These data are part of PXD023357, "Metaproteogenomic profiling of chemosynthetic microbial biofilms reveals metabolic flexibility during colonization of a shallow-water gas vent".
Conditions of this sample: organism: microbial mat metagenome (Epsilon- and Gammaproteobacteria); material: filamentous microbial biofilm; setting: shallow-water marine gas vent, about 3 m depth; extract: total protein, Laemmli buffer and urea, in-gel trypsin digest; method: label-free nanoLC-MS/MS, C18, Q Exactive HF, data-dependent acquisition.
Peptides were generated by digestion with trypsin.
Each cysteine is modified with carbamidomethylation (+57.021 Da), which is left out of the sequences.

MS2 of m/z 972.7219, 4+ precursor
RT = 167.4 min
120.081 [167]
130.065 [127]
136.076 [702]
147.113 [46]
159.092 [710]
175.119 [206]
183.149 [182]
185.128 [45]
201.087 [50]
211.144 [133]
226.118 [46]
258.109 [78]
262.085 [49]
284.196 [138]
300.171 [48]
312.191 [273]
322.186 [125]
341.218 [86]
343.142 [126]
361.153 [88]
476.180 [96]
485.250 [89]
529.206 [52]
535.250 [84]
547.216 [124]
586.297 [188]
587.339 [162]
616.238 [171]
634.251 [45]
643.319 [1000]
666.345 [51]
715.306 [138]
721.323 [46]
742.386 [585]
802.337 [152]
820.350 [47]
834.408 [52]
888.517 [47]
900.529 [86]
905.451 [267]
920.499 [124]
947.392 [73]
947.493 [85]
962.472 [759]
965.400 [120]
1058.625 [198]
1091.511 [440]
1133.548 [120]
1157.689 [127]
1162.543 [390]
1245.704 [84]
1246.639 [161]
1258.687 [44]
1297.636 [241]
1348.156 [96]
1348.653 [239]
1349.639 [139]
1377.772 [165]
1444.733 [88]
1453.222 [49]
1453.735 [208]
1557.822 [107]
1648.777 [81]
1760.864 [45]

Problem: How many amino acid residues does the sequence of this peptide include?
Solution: Length: 35 residues.

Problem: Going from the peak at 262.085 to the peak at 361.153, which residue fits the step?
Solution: Here the gap is 99.068, a match for valine (V) with its residue mass of 99.068.

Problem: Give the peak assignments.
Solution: 175.119 is y1 +R | 322.186 is y2 +F | 485.250 is y3 +Y | 586.297 is y4 +T | 643.319 is y5 +G | 742.386 is y6 +V | 905.451 is y7 +Y | 962.472 is y8 +G | 1091.511 is y9 +E | 1162.543 is y10 +A | 1760.864 is y15 | 1297.636 is y23++ | 1348.156 is y24++ +T | 1453.222 is y26++ +PI | 262.085 is b2 +CT | 361.153 is b3 +V | 476.180 is b4 +D | 547.216 is b5 +A | 634.251 is b6 +S | 820.350 is b8 +VS | 343.142 is b3-H2O | 529.206 is b5-H2O | 616.238 is b6-H2O | 715.306 is b7-H2O | 802.337 is b8-H2O | 965.400 is b9-H2O | 183.149 is int PI-CO | 201.087 is int EA | 211.144 is int PI | 226.118 is int PQ | 258.109 is int AEG | 284.196 is int LIG | 300.171 is int LW | 312.191 is int PIT | 120.081 is Imm-F | 136.076 is Imm-Y | 159.092 is Imm-W | 1348.653 is y24++ 13C

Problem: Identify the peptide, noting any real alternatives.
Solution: CTVDASVSYPITPQSEAAHLIGELWAEGYVGTYFR (confidence 99%)

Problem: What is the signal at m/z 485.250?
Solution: Peak m/z 485.250 -> y3: the last 3 residues (YFR), charge 1+.

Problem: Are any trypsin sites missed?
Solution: No site was missed.

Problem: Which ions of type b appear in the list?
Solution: b2, b3, b4, b5, b6 and b8.

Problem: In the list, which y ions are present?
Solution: y1, y2, y3, y4, y5, y6, y7, y8, y9, y10, y15, y23, y24 and y26.